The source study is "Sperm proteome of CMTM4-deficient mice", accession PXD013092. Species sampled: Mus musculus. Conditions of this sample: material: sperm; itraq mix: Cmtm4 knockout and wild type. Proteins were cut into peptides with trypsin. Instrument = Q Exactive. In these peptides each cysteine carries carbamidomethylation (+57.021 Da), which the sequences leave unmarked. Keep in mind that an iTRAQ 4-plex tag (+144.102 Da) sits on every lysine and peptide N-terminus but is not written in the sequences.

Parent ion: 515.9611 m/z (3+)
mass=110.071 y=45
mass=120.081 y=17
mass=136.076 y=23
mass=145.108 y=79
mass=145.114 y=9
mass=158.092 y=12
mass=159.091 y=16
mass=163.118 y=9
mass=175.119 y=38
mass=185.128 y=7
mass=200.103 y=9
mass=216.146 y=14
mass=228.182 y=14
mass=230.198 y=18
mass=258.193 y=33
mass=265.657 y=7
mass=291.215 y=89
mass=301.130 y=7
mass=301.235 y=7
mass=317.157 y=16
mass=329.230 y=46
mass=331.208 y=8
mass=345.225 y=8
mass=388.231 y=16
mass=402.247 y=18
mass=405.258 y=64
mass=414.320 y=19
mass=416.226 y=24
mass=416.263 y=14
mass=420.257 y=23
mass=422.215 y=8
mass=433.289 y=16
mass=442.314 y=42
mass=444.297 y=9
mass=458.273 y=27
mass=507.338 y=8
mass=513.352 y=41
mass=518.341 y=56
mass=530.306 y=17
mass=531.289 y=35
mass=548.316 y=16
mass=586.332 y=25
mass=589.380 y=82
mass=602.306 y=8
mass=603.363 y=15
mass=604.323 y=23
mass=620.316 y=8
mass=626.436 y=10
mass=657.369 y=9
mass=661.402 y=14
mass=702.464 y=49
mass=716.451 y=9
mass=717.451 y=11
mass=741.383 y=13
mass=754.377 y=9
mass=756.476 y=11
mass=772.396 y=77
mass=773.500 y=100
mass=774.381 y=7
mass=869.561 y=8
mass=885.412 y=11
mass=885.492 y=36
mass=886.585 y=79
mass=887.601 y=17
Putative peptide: AIEQADLLQEK (0.99)
Mods: only the fixed ones
Molecular formula: C62[13C]6H116N16[15N]2O22
Mass error: -2.5 ppm
Bond coverage: 10 of 10
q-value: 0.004
From protein: AP complex subunit sigma (Ap1s2, Q8BW87)
Neutral mass: 1544.861 Da
Order not shown by the fragments: none
Ions assigned:
mass=110.071 y=45 label=unassigned
mass=120.081 y=17 label=unassigned
mass=136.076 y=23 label=unassigned
mass=145.108 y=79 label=cleaved tag
mass=145.114 y=9 label=unassigned
mass=158.092 y=12 label=unassigned
mass=159.091 y=16 label=unassigned
mass=163.118 y=9 label=unassigned
mass=175.119 y=38 label=unassigned
mass=185.128 y=7 label=unassigned
mass=200.103 y=9 label=unassigned
mass=216.146 y=14 label=b1
mass=228.182 y=14 label=unassigned
mass=230.198 y=18 label=unassigned
mass=258.193 y=33 label=unassigned
mass=265.657 y=7 label=y3-H2O++
mass=291.215 y=89 label=y1
mass=301.130 y=7 label=unassigned
mass=301.235 y=7 label=a2
mass=317.157 y=16 label=unassigned
mass=329.230 y=46 label=b2
mass=331.208 y=8 label=unassigned
mass=345.225 y=8 label=unassigned
mass=388.231 y=16 label=unassigned
mass=402.247 y=18 label=y2-H2O
mass=405.258 y=64 label=unassigned
mass=414.320 y=19 label=unassigned
mass=416.226 y=24 label=unassigned
mass=416.263 y=14 label=unassigned
mass=420.257 y=23 label=y2
mass=422.215 y=8 label=unassigned
mass=433.289 y=16 label=unassigned
mass=442.314 y=42 label=unassigned
mass=444.297 y=9 label=unassigned
mass=458.273 y=27 label=b3
mass=507.338 y=8 label=unassigned
mass=513.352 y=41 label=unassigned
mass=518.341 y=56 label=unassigned
mass=530.306 y=17 label=y3-H2O
mass=531.289 y=35 label=y3-NH3
mass=548.316 y=16 label=y3
mass=586.332 y=25 label=b4
mass=589.380 y=82 label=unassigned
mass=602.306 y=8 label=unassigned
mass=603.363 y=15 label=unassigned
mass=604.323 y=23 label=unassigned
mass=620.316 y=8 label=unassigned
mass=626.436 y=10 label=unassigned
mass=657.369 y=9 label=b5
mass=661.402 y=14 label=y4
mass=702.464 y=49 label=unassigned
mass=716.451 y=9 label=unassigned
mass=717.451 y=11 label=unassigned
mass=741.383 y=13 label=unassigned
mass=754.377 y=9 label=unassigned
mass=756.476 y=11 label=y5-H2O
mass=772.396 y=77 label=b6
mass=773.500 y=100 label=unassigned
mass=774.381 y=7 label=unassigned
mass=869.561 y=8 label=unassigned
mass=885.412 y=11 label=unassigned
mass=885.492 y=36 label=unassigned
mass=886.585 y=79 label=unassigned
mass=887.601 y=17 label=unassigned